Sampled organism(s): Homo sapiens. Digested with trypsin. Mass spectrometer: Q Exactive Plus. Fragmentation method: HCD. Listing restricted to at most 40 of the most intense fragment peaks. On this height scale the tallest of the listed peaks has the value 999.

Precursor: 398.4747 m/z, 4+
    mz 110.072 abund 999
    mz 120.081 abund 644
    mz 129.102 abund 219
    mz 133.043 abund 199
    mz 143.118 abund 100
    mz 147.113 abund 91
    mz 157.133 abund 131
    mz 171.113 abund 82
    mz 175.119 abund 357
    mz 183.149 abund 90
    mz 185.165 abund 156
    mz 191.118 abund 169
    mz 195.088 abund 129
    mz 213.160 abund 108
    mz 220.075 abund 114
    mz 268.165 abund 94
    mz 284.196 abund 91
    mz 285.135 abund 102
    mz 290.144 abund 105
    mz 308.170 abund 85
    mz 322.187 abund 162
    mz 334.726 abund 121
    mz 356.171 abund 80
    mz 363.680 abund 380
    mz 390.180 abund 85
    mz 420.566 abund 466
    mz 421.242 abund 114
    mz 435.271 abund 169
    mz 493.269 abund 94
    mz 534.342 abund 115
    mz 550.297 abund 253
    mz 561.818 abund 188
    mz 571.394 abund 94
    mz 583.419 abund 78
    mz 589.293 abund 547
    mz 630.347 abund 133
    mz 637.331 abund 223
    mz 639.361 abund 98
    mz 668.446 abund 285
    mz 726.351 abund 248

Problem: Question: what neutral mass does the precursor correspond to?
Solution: The calculation (m/z − 1.00728) × 4 returns 1589.870 Da.

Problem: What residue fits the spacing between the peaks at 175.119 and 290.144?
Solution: The separation is 115.025, consistent with aspartate (D) at residue mass 115.027.

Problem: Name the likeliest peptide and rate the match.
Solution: {"LAFHGILLHGLEDR": "very strong"}

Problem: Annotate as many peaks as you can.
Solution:
110.072,immonium H
120.081,immonium F
143.118,GI-CO internal
157.133,a2+
171.113,GI internal
175.119,y1+
195.088,HG internal
284.196,GIL internal
285.135,FH internal
290.144,y2+
308.170,HGI internal
356.171,AFH internal
363.680,y6++
420.566,y11+++
493.269,y13+++
561.818,y10++
589.293,y5+
630.347,y11++
639.361,b6+
726.351,y6+